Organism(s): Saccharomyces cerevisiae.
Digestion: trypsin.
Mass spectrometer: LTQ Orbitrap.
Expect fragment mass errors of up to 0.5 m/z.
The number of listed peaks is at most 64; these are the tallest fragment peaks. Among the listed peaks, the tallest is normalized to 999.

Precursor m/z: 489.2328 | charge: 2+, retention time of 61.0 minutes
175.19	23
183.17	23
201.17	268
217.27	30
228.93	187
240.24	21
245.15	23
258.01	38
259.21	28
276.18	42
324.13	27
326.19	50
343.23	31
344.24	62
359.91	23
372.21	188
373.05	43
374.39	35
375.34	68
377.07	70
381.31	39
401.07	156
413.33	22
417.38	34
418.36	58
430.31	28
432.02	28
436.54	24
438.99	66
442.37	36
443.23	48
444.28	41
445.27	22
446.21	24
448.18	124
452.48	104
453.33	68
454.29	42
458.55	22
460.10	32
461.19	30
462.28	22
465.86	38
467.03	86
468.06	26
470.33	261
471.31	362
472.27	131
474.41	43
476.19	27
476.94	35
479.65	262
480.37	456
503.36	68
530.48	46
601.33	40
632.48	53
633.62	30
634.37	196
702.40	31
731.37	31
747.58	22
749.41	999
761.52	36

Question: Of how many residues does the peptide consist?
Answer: Residues: 8.

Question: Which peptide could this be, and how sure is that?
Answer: DLDWATEK
How sure: 99%

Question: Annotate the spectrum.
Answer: y2 = 276.18, y4 = 448.18, y5 = 634.37, y6 = 749.41, b2 = 228.93, b3 = 344.24, b5 = 601.33, b6 = 702.40, y4-H2O = 430.31, y6-H2O = 731.37, b3-H2O = 326.19, a2 = 201.17, parent-H2O++ = 480.37

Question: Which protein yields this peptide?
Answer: Acetyl-coenzyme A synthetase 1 (ACS1, Q01574), residues 290 to 297.

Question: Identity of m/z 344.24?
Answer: Ion: b3. m/z: 344.24. Corresponds to the first 3 residues (DLD), charge 1+.